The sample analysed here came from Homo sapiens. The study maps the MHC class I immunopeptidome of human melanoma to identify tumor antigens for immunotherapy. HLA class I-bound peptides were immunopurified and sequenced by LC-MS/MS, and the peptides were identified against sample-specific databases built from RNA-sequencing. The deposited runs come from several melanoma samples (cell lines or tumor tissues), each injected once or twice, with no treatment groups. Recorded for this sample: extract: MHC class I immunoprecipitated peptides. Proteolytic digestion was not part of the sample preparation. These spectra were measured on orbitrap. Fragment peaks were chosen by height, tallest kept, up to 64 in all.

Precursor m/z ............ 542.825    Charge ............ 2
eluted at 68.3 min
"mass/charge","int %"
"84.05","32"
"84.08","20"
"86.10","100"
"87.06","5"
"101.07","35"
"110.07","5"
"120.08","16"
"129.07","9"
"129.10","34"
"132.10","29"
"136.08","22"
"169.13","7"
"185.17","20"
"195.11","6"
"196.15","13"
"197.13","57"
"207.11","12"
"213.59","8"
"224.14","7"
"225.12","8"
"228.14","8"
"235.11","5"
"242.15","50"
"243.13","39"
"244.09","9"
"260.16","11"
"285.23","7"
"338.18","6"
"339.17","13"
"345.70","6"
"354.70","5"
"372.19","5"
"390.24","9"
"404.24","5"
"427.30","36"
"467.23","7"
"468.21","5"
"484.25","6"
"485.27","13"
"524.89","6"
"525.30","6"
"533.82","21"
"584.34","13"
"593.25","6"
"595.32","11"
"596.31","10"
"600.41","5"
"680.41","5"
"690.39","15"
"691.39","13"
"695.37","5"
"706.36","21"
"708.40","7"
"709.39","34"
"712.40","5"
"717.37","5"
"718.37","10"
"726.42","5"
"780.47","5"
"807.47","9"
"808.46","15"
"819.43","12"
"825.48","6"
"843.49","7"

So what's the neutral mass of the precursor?
The calculation (m/z − 1.00728) × 2 returns 1083.635 Da.

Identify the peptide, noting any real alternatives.
* QLNEKLVQL - very strong, 99%

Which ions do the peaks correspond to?
immonium L/I: 86.10
b2: 242.15
y2-17: 243.13
a1: 101.07
b6-17: 709.39
immonium E-18: 84.05
y1: 132.10
parent-18^2: 533.82
immonium K-17: 84.08
b7-17: 808.46
b3-17: 339.17
internal LNEK: 485.27
y2: 260.16
b5-18: 595.32
b5-17: 596.31
b7-18: 807.47
internal NE: 244.09
b2-17: 225.12
internal LN: 228.14
b2-18: 224.14
b4-18: 467.23
b6-18: 708.40
y7: 843.49
b7: 825.48
b3-18: 338.18
b4-17: 468.21
internal NEK: 372.19
b6: 726.42
y5: 600.41
immonium N: 87.06
b7-18^2: 404.24
b6-18^2: 354.70